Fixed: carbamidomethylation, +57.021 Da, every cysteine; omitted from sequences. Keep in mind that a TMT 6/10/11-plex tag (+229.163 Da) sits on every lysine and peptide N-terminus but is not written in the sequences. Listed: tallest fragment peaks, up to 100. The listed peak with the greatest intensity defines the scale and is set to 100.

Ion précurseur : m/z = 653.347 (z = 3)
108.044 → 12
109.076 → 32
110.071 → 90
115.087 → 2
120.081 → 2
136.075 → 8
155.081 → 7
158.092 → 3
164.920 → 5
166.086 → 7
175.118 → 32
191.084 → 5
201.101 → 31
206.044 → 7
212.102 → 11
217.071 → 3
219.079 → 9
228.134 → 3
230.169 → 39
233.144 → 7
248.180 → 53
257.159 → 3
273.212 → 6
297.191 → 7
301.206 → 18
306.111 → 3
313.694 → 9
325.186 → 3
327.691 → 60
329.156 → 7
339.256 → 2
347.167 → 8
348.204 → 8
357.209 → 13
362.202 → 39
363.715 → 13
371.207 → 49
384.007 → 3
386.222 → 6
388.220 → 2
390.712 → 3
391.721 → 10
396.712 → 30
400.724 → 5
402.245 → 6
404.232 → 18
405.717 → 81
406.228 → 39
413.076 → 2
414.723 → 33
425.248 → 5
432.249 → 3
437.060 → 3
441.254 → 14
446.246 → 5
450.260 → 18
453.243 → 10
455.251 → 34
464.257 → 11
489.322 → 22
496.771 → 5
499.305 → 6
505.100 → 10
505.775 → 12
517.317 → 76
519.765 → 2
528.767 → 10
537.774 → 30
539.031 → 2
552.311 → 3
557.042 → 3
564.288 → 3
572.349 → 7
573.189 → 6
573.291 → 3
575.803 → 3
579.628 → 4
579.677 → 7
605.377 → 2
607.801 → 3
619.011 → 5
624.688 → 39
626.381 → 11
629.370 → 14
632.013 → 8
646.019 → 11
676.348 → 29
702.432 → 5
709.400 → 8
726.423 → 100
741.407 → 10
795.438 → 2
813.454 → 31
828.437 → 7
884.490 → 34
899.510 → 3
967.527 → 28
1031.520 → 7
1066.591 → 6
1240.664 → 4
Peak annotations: 175.118 [y1]; 402.245 [y4]; 572.349 [y6]; 629.370 [y7]; 726.423 [y8]; 363.715 [y8++]; 813.454 [y9]; 884.490 [y10]; 1031.520 [y11]; 404.232 [b2]; 517.317 [b3]; 327.691 [b4++]; 741.407 [b5]; 371.207 [b5++]; 828.437 [b6]; 414.723 [b6++]; 464.257 [b7++]; 537.774 [b8++]; 573.291 [b9++]; 158.092 [y1-NH3]; 257.159 [y2-NH3]; 709.400 [y8-NH3]; 795.438 [y9-H2O]; 967.527 [y11-CH4SO]; 1066.591 [y12-CH4SO]; 1240.664 [y14-CH4SO]; 386.222 [b2-H2O]; 499.305 [b3-H2O]; 362.202 [b5-H2O++]; 405.717 [b6-H2O++]; 455.251 [b7-H2O++]; 528.767 [b8-H2O++]; 564.288 [b9-H2O++]; 607.801 [b10-H2O++]; 489.322 [a3]; 632.013 [parent-CH4SO+++]; 155.081 [int. PG]; 191.084 [int. M(ox)A-CO]; 212.102 [int. PGG]; 219.079 [int. M(ox)A]; 228.134 [int. GGL]; 306.111 [int. M(ox)AS]; 325.186 [int. PGGL]; 453.243 [int. PGGLGA]; 110.071 [H immonium]; 230.169 [intact tag]
Candidates:
- SSLHSSVM(ox)ASPGGLGAVR - 99%
PTMs: oxidation on M8; Molecular formula: C79[13C]4H141N24[15N]O27S; Intensity explained: 64%; Source protein: Anillin (Anln, Q8K298); Measured neutral mass: 1957.019 Da; Residues whose order the peaks leave open: S1-S2, G13-L14, G15-V17

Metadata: The specimen is from Mus musculus. Experimental condition: material: CD4+ T cell blasts; extract: streptavidin affinity purification; mixed: p110δ-AviTag vs control pull-down, unstimulated vs TCR-stimulated. Cleavage enzyme: trypsin. Peptides were fragmented with HCD and the spectra were recorded on Q Exactive Plus.